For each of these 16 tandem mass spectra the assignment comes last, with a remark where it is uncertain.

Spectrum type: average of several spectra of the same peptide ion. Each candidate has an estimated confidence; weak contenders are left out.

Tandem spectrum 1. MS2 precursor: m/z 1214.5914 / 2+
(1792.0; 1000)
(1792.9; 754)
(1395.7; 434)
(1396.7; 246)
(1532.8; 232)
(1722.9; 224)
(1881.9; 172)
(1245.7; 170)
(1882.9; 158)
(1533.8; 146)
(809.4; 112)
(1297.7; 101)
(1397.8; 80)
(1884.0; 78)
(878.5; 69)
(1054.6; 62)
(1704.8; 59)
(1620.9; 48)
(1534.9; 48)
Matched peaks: 1792.0 (b13); 1792.9 (b13 M+1); 1395.7 (b9); 1396.7 (b9 M+1); 1532.8 (b10); 1881.9 (y16); 1245.7 (y11); 1882.9 (y16 M+1); 1533.8 (b10 M+1); 809.4 (y7); 878.5 (y8-H2O); 1054.6 (b6); 1704.8 (y15-NH3)
Leading candidate: (itraq8)-IEC(cam)PSYELVHSGN(deam)GYEIR 0.90
Chemical formula: C99[13C]7H162N27[15N]O35S | Backbone bonds with an ion: 7 of 17

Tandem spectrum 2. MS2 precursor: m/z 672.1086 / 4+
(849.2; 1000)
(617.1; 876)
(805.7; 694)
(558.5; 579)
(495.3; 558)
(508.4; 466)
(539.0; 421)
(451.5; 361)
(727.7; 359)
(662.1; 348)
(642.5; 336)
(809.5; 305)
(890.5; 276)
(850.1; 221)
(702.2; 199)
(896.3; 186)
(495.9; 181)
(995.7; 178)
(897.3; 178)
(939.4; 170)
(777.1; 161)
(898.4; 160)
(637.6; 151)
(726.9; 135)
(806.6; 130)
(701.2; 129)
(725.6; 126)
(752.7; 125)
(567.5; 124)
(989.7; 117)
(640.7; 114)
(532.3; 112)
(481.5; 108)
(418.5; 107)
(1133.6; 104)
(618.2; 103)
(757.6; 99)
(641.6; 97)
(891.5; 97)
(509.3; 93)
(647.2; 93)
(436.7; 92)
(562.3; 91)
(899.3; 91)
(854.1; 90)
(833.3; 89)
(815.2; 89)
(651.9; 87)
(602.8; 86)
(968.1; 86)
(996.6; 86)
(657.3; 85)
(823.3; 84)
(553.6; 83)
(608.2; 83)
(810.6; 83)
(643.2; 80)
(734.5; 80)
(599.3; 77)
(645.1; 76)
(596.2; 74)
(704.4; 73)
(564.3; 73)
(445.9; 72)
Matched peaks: 849.2 (y13++); 617.1 (b10++); 805.7 (y12++); 508.4 (y2); 539.0 (b8++); 451.5 (y1); 727.7 (y10++); 642.5 (y8++); 809.5 (y5); 702.2 (b12++); 995.7 (y6); 939.4 (b15++); 777.1 (y11++); 637.6 (y3); 752.7 (y4); 989.7 (b7); 418.5 (b1); 509.3 (y2 M+1); 996.6 (y6 M+1); 810.6 (y5 M+1); 734.5 (y4-H2O); 445.9 (b6++)
Leading candidate: (itraq8)-IGSLSQVSGVLGC(cam)QWGDEGK(itraq8) 0.99
Chemical formula: C102[13C]14H189N31[15N]2O37S | Backbone bonds with an ion: 13 of 19

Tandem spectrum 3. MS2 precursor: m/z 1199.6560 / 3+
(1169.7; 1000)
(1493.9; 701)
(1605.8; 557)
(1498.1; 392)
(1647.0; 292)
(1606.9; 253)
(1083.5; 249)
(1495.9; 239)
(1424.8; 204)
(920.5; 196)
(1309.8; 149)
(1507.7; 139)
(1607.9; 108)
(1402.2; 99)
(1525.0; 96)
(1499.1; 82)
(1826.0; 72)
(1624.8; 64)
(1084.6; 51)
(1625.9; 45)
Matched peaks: 1493.9 (y10); 1605.8 (b12-H2O); 1606.9 (b12-H2O M+1); 1402.2 (b22++); 1525.0 (b11)
Leading candidate: (itraq8)-LADSLDYIIDTVPVFHPLDPYLAC(cam)LK(itraq8) 0.60; something unlisted 0.40

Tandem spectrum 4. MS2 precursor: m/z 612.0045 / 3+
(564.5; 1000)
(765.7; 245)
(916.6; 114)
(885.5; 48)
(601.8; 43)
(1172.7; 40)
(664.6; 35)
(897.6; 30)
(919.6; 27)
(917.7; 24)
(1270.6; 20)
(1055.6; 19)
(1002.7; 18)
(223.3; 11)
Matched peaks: 564.5 (y2); 885.5 (b5); 1270.6 (b9)
Leading candidate: (itraq8)-FGC(cam)TDSAQVLK(itraq8) 0.60; something unlisted 0.40

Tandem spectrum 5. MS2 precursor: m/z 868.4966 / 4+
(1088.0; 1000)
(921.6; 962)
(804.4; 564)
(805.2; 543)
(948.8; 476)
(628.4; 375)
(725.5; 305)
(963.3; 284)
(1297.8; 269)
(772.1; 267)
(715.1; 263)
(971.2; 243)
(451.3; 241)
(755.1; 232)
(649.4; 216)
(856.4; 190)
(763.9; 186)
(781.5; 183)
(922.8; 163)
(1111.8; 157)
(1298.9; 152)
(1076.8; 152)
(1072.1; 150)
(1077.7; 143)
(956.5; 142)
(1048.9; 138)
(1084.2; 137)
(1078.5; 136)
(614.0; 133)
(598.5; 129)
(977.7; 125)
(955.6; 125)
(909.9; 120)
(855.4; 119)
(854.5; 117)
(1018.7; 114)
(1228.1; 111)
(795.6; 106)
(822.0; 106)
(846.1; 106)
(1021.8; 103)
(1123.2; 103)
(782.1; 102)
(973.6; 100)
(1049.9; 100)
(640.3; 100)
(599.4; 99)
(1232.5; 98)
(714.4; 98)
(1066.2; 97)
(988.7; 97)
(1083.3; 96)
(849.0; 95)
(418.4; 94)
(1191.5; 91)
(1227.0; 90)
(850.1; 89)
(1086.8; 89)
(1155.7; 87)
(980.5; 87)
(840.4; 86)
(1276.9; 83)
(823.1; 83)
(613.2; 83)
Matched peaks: 1088.0 (y16++); 804.4 (b5-H2O); 628.4 (b3); 725.5 (b4); 1297.8 (b10); 451.3 (y1); 1298.9 (b10 M+1); 598.5 (y2); 955.6 (b15++); 909.9 (y13++); 1228.1 (y19++); 846.1 (y12++); 1123.2 (y17++); 418.4 (b1); 1155.7 (y7); 1276.9 (y20++)
Leading candidate: (itraq8)-LPLPPPPPIAPEEQEPPIVTLDDLFK(itraq8) 0.99
Chemical formula: C150[13C]14H260N34[15N]2O45 | Backbone bonds with an ion: 13 of 25

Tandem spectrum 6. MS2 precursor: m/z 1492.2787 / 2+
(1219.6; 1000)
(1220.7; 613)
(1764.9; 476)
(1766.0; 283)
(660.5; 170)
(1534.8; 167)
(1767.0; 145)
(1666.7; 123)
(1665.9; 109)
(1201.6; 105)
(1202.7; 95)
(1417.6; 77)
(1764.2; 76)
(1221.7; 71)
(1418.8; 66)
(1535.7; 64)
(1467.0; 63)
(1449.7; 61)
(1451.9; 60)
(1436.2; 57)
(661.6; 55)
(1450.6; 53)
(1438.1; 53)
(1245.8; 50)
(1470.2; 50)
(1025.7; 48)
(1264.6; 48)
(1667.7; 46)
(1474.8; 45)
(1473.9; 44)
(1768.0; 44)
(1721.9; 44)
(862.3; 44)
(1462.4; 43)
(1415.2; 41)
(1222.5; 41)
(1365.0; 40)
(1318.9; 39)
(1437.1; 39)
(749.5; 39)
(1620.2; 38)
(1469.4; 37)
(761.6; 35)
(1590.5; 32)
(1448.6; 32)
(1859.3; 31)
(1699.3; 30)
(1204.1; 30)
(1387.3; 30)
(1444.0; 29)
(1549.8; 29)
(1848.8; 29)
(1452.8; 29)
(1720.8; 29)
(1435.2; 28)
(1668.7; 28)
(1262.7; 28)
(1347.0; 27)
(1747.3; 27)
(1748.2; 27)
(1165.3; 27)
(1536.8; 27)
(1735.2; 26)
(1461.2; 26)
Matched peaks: 1219.6 (y11); 1220.7 (y11 M+1); 1764.9 (b13); 1766.0 (b13 M+1); 660.5 (y6); 1534.8 (b11); 1666.7 (b12 M+1); 1665.9 (b12); 1201.6 (y11-H2O); 1202.7 (y11-H2O M+1); 1535.7 (b11 M+1); 1449.7 (y13); 661.6 (y6 M+1); 1450.6 (y13 M+1); 1245.8 (b8-H2O); 1025.7 (y9); 862.3 (b4); 1318.9 (y12); 749.5 (b3); 1720.8 (y16)
Leading candidate: (itraq8)-EEWISNTVTAVMVPPHIDGSEIVR 0.90
Chemical formula: C125[13C]7H211N34[15N]O41S | Backbone bonds with an ion: 8 of 23

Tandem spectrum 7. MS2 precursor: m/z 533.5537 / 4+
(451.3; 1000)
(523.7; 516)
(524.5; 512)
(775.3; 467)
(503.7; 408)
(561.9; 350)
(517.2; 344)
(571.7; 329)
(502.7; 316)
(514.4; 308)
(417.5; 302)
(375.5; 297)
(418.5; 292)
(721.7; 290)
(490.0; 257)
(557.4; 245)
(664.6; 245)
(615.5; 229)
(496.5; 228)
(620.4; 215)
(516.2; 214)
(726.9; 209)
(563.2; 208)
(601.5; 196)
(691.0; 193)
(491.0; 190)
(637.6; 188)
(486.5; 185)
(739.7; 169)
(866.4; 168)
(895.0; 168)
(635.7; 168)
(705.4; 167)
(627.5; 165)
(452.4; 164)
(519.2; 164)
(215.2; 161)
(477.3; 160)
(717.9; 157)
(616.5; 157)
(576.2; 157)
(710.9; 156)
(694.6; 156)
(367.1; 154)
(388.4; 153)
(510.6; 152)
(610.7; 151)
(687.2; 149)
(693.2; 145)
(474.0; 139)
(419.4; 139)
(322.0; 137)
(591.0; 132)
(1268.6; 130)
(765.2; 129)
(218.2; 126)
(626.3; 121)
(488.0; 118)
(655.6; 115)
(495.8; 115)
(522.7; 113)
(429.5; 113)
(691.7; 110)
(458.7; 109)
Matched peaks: 451.3 (y1); 775.3 (b12-H2O++); 664.6 (y9++); 726.9 (b11++); 452.4 (y1 M+1); 519.2 (b2); 576.2 (b3); 591.0 (y8++); 1268.6 (b9); 691.7 (b10++)
Leading candidate: (itraq8)-TIGLDFEGMIADIK(itraq8) 0.99
Chemical formula: C82[13C]14H159N21[15N]2O28S | Backbone bonds with an ion: 8 of 13

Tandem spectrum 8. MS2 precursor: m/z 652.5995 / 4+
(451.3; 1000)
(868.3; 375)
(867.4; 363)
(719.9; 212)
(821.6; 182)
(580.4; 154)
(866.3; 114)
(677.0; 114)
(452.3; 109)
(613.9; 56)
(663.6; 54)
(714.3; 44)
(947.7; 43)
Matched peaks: 451.3 (y1); 868.3 (b5); 821.6 (b12++); 580.4 (y2); 452.3 (y1 M+1); 613.9 (y8++)
Leading candidate: (itraq8)-EFTSVIDVADFLSNGQEK(itraq8) 0.60; something unlisted 0.40

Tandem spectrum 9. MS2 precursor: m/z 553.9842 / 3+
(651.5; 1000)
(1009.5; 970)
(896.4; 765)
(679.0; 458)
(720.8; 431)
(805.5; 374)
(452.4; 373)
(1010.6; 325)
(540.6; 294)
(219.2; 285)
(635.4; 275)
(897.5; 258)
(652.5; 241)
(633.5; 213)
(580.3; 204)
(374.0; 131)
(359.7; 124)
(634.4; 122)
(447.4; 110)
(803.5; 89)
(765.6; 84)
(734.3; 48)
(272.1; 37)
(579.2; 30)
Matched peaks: 651.5 (y3); 1009.5 (b7); 896.4 (b6); 1010.6 (b7 M+1); 635.4 (b4); 897.5 (b6 M+1); 652.5 (y3 M+1); 633.5 (y3-H2O); 359.7 (b5-H2O++); 447.4 (b2); 579.2 (y7++)
Leading candidate: (itraq8)-AAGMTC(cam)IVTK(itraq8) 0.98
Chemical formula: C57[13C]14H126N18[15N]2O20S2 | Backbone bonds with an ion: 5 of 9

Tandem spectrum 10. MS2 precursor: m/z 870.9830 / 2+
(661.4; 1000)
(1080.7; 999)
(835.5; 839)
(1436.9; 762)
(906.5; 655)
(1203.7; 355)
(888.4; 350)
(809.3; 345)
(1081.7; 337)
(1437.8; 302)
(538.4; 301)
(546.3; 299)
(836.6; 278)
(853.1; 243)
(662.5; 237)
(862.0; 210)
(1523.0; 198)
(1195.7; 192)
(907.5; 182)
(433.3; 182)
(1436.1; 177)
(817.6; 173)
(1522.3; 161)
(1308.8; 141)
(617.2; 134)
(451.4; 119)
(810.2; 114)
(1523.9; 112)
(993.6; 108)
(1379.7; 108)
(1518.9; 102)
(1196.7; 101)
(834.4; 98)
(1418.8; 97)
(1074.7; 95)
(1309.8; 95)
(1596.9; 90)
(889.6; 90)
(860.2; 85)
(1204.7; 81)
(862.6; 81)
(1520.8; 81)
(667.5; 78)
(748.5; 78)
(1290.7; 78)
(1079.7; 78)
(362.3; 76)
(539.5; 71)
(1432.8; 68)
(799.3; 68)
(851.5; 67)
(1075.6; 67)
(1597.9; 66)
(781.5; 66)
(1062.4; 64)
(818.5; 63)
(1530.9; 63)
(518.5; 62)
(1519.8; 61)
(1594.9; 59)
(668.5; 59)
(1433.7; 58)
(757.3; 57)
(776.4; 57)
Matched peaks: 661.4 (b4); 1080.7 (y8); 835.5 (y5 or b6); 906.5 (y6); 1203.7 (b10); 888.4 (b7-H2O); 1081.7 (y8 M+1); 538.4 (y2); 546.3 (b3); 662.5 (b4 M+1); 862.0 (parent-H2O++); 1195.7 (y9); 907.5 (y6 M+1); 433.3 (b2); 817.6 (b6-H2O or y5-H2O); 1308.8 (y10); 451.4 (y1); 993.6 (y7); 1379.7 (y11); 1196.7 (y9 M+1); 1074.7 (b9); 1309.8 (y10 M+1); 1204.7 (b10 M+1); 667.5 (y3); 748.5 (b5); 362.3 (b1); 539.5 (y2 M+1); 1075.6 (b9 M+1); 518.5 (a3)
Leading candidate: (itraq8)-GAIDSSAPAESK(itraq8) 0.99
Chemical formula: C60[13C]14H125N19[15N]2O26 | Backbone bonds with an ion: 9 of 11

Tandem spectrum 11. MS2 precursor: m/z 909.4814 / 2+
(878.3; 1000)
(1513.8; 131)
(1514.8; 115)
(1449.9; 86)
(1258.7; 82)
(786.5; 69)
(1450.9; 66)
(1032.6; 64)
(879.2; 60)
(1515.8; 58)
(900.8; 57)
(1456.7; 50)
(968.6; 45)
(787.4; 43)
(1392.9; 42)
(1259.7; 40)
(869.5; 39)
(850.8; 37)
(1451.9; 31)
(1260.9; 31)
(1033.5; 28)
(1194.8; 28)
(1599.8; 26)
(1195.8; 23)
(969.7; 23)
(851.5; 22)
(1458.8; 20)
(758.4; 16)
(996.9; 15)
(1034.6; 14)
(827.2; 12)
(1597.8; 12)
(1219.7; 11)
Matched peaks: 1513.8 (b11-NH3); 1514.8 (b11-NH3 M+1); 1258.7 (y10); 786.5 (b5); 1032.6 (y8); 1456.7 (y12); 968.6 (a7); 787.4 (b5 M+1); 1259.7 (y10 M+1); 1033.5 (y8 M+1)
Leading candidate: (itraq8)-GPTPEPLC(cam)QVM(ox)LR 0.90
Chemical formula: C71[13C]7H132N21[15N]O23S2 | Backbone bonds with an ion: 3 of 12

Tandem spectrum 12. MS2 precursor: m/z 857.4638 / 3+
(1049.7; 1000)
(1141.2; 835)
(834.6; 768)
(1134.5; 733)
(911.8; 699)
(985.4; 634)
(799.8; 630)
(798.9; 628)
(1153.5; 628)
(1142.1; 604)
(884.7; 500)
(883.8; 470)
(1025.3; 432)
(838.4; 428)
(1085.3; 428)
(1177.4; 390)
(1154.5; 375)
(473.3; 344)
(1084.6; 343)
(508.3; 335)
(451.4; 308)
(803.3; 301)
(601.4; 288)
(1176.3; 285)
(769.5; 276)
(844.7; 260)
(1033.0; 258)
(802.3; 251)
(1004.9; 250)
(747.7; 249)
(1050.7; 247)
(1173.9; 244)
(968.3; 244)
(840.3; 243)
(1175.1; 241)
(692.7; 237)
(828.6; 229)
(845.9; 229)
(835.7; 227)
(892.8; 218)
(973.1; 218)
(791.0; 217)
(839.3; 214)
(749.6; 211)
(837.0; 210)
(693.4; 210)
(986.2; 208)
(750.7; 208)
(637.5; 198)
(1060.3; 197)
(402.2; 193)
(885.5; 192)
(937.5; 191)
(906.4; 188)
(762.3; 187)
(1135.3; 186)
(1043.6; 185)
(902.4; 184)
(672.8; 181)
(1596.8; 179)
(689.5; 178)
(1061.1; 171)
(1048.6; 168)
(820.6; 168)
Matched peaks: 1049.7 (b17++); 985.4 (b15++); 799.8 (b11++); 884.7 (b13++); 1085.3 (b18++); 473.3 (y4); 803.3 (y8); 601.4 (y6); 692.7 (y14++); 1060.3 (y20++); 402.2 (y3); 902.4 (y9)
Leading candidate: (itraq8)-FDYILTQ(deam)QALVAVDSGAAINR 0.80; (itraq8)-FDYILTQQ(deam)ALVAVDSGAAINR 0.10

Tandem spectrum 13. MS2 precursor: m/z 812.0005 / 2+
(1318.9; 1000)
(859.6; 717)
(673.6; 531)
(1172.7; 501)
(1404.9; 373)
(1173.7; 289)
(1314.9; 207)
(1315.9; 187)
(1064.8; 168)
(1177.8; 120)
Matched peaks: 859.6 (b6); 673.6 (b4); 1172.7 (b9); 1173.7 (b9 M+1)
Leading candidate: (itraq8)-AALIADEIAK(itraq8) 0.90
Chemical formula: C59[13C]14H127N17[15N]2O21 | Backbone bonds with an ion: 3 of 9

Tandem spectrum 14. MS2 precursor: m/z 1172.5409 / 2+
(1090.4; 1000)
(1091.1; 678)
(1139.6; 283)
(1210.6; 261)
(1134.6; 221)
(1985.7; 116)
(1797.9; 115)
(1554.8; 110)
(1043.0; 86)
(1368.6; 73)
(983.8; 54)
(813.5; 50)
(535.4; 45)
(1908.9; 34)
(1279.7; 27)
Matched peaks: 1139.6 (b6); 1210.6 (b7); 1134.6 (y10); 1797.9 (b13); 1554.8 (b11); 1368.6 (y12); 813.5 (b4); 535.4 (b2); 1908.9 (y16); 1279.7 (b8-H2O)
Leading candidate: (itraq8)-MVYDYYASGAEDQWTLQ 0.99
Chemical formula: C99[13C]7H150N23[15N]O34S | Backbone bonds with an ion: 8 of 16

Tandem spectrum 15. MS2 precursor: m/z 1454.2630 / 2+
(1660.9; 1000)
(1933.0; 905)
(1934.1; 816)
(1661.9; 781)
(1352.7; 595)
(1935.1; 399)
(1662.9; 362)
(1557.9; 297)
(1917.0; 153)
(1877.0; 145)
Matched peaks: 1660.9 (y15); 1933.0 (y18); 1934.1 (y18 M+1); 1661.9 (y15 M+1)
Leading candidate: (itraq8)-DVTELIGNTPLVYLNNVAEGC(cam)VGR 0.60; something unlisted 0.40

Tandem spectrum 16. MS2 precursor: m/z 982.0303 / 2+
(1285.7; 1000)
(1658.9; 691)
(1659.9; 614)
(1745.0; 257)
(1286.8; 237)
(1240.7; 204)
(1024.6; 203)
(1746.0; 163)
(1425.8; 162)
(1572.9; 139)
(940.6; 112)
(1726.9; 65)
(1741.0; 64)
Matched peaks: 1024.6 (y7); 1425.8 (b10)
Leading candidate: (itraq8)-STWPYGSGVWSK(itraq8) 0.60; something unlisted 0.40

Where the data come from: Taxon: Arabidopsis thaliana. Method used for fragmentation: CID. MS2 resolution: low (0.5 m/z tolerance).